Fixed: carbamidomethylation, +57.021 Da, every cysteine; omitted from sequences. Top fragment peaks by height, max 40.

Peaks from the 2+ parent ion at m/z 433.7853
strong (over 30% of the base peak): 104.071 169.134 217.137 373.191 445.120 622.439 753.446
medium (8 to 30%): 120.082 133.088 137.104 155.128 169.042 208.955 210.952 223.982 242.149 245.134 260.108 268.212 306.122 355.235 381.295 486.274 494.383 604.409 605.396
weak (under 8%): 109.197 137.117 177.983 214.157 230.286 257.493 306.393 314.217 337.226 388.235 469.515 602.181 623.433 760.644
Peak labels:
  155.128 y1 +K[Label:13C(6)15N(2)]
  268.212 y2 +L
  381.295 y3 +I
  494.383 y4 +L
  622.439 y5 +Q
  245.134 b2 +IM
  373.191 b3 +Q
  486.274 b4 +L
  137.117 y1-H2O
  217.137 a2
  214.157 int QL-CO
  242.149 int QL
  260.108 int MQ
  355.235 int QLI
  623.433 y5 M+1
Candidate peptides:
1) IMQLILK[Label:13C(6)15N(2)] [99%]
Mods: a heavy SILAC label on K7; Formula: C34[13C]6H75N7[15N]2O9S; Monoisotopic mass: 865.5550 Da; Mass error: +1.2 ppm; Intensity explained: 46%; Source protein: Transcriptional regulator GadE (gadE, P63206); Organism: Escherichia coli; Residues whose order the peaks leave open: I1-M2

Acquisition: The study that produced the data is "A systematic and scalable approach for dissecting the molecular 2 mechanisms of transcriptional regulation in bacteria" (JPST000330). The sample originates from Escherichia coli. The study combines massively parallel reporter assays, DNA affinity chromatography with SILAC mass spectrometry, and information-theoretic modelling to dissect bacterial promoters in Escherichia coli. Promoter DNA regions, such as those of dgoR and purT, are used as baits to identify the transcription factors that bind them, with scrambled DNA as a control. The digesting enzyme was trypsin. Spectra from LTQ Orbitrap Elite, fragmentation method HCD.